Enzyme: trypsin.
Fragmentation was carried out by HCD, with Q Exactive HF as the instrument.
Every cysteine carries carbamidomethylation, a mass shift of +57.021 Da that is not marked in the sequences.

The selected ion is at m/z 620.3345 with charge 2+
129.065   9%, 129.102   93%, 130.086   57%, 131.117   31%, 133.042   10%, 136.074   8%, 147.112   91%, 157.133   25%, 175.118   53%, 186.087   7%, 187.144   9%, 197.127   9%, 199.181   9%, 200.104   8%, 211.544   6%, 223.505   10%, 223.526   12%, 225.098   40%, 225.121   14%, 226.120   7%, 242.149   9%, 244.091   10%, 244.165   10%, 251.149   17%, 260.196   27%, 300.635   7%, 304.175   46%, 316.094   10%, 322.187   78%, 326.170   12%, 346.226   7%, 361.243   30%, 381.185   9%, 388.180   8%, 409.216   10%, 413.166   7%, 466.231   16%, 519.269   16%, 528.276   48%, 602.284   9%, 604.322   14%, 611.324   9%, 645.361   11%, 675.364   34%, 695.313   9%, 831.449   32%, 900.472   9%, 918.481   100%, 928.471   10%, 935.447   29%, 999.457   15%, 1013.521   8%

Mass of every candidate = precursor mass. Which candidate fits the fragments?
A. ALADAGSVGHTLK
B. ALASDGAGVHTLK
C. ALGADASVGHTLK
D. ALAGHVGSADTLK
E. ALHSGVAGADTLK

Best fit: E
The b and y ions that match come to 4 for A, 4 for B, 5 for C, 4 for D and 10 for E.

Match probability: 99%
Fragment ions: {"y(1)+": 147.112, "y(2)+": 260.196, "y(3)+": 361.243, "y(6)+": 604.322, "y(7)+": 675.364, "y(9)+": 831.449, "y(10)+": 918.481, "y(11)++": 528.276, "b(3)+": 322.187, "b(4)+": 409.216, "b(5)+": 466.231, "y(1)-H2O+": 129.102, "y(1)-NH3+": 130.086, "y(10)-H2O+": 900.472, "y(11)-H2O++": 519.269, "b(3)-H2O+": 304.175, "a(2)+": 157.133, "p-H2O++": 611.324, "int(AG)": 129.065, "int(HS)": 225.098, "int(GAD)": 244.091, "int(LH)": 251.149, "int(HSGV)": 381.185}